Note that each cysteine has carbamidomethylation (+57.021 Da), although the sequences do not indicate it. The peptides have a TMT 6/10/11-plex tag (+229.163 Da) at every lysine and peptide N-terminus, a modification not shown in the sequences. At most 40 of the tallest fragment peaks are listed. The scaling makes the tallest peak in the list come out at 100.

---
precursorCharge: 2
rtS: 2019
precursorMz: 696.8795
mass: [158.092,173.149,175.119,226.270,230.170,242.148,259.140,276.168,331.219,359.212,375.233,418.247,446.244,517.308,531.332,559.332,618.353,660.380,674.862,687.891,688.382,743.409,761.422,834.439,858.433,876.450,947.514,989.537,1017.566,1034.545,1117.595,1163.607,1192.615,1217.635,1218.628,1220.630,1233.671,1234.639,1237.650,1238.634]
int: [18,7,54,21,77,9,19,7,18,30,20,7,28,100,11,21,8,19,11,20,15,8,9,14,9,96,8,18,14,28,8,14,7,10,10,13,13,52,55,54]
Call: ESLTTDLQTR - 99%
Precursor error: -1.1 ppm | Intensity explained: 64% | Protein: Polycomb protein SUZ12 (SUZ12, Q15022) | Position in protein: 404-413 | Measured neutral mass: 1391.744 Da | Order not fixed by the main ion series: none
Identified fragments: y4 (517.308) | b6 (876.450) | intact tag (230.170) | y1 (175.119) | b1 (359.212) | b2 (446.244) | y9 (1034.545) | b3 (559.332) | y2-NH3 (259.140) | b4 (660.380) | y1-NH3 (158.092) | b7 (989.537) | a1 (331.219) | a3 (531.332) | b9 (1218.628) | b6-H2O (858.433) | b5 (761.422) | int. LQ (242.148) | y8 (947.514) | b8 (1117.595) | b5-H2O (743.409) | y2 (276.168) | a2 (418.247)

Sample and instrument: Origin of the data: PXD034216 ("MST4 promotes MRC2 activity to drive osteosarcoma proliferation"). Sampled organism(s): Homo sapiens. Protein digestion was performed with trypsin. The instrument was Orbitrap Fusion, and the fragmentation method was HCD.